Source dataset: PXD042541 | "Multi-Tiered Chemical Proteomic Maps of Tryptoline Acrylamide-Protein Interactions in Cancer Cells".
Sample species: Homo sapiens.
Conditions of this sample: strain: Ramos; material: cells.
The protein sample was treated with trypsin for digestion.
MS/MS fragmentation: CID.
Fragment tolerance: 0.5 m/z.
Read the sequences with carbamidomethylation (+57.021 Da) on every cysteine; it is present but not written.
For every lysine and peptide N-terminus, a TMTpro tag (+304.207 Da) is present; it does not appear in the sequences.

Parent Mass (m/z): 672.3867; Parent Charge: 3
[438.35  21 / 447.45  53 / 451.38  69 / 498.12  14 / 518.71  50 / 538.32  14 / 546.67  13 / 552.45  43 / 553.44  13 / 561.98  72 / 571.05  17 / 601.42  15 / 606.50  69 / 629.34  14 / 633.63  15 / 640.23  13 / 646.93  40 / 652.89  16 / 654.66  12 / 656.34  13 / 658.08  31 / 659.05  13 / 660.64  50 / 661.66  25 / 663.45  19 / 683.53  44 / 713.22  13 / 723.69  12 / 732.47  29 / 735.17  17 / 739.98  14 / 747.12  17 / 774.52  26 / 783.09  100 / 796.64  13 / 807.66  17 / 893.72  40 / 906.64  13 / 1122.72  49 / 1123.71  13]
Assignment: SLSSQVDTPIMTK [0.99]
Modified residues: only the fixed ones
Elemental formula: C75[13C]14H153N17[15N]4O28S
Calculated mass: 2014.1266 Da
Explained intensity: 58%
Cleavages seen: 8 of 12
Protein match: Ewing's tumor-associated antigen 1 (ETAA1, Q9NY74)
Protein's organism: Homo sapiens
Stretches of unproven order: S1-Q5
Assignments: 783.09 [b12²⁺], 561.98 [b8²⁺], 451.38 [y1], 447.45 [y5²⁺], 1122.72 [b8], 683.53 [y3], 552.45 [y2], 893.72 [y5], 658.08 [b10-H2O²⁺], 732.47 [b11²⁺], 747.12 [y11-H2O²⁺], 807.66 [b5], 601.42 [b9-H2O²⁺], 498.12 [y6²⁺], 1123.71 [b8 13C], 553.44 [y2 13C], 796.64 [y4], 906.64 [b6], 723.69 [b11-H2O²⁺]